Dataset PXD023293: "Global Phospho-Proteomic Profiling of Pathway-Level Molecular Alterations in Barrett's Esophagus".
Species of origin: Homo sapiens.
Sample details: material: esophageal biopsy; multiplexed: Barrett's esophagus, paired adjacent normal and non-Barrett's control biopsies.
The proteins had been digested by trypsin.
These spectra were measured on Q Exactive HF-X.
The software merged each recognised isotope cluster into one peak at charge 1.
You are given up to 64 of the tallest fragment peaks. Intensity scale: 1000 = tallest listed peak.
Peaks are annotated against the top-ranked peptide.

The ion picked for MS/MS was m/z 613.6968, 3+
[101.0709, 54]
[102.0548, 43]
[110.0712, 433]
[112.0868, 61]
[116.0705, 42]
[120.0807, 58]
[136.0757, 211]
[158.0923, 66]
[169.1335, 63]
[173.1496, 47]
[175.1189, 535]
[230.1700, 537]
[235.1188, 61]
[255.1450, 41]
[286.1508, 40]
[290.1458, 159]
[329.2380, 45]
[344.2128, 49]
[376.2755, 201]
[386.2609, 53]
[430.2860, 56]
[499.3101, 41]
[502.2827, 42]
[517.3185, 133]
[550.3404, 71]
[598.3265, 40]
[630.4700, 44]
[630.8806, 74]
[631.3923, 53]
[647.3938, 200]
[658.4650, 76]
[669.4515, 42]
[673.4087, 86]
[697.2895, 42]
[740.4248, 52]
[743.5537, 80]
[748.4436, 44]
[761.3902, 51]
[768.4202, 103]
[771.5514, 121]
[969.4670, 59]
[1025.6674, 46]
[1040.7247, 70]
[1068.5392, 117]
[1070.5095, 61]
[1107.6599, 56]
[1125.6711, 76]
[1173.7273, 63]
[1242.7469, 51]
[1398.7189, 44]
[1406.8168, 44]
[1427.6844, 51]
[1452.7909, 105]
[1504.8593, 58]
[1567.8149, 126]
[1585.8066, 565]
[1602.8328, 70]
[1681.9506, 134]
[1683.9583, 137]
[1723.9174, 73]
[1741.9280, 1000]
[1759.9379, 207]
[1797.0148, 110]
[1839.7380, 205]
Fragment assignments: imm Q at 101.07 | imm E at 102.05 | imm R-NH3 at 112.09 | imm Y at 136.08 | y1-NH3 at 158.09 | y1 at 175.12 | tag ion at 230.17 | y2-NH3 at 286.15 | a2 at 630.47 | b8²⁺ at 630.88 | b2 at 658.47 | a3 at 743.55 | b3 at 771.55 | y8 at 969.47 | y9 at 1068.54 | b7 at 1173.73 | b8-H2O at 1242.75 | b9-NH3 at 1406.82
Best match: [+229.1629]-K[+229.1629]ALVSSESYLQR
Probability: 99%
Runners-up: n/a
Modified residues: a TMT 6/10/11-plex tag on the N-terminus and a TMT 6/10/11-plex tag on K1
Chemical formula: C76[13C]8H141N19[15N]2O24
Matched intensity: 29%
Bond coverage: 6 of 11
From protein: Rho guanine nucleotide exchange factor 5 (ARHGEF5, Q12774)
Protein positions: 1132-1143
Protein's organism: Homo sapiens
Residues whose order the peaks leave open: K1-A2, S5-E7, Y9-Q11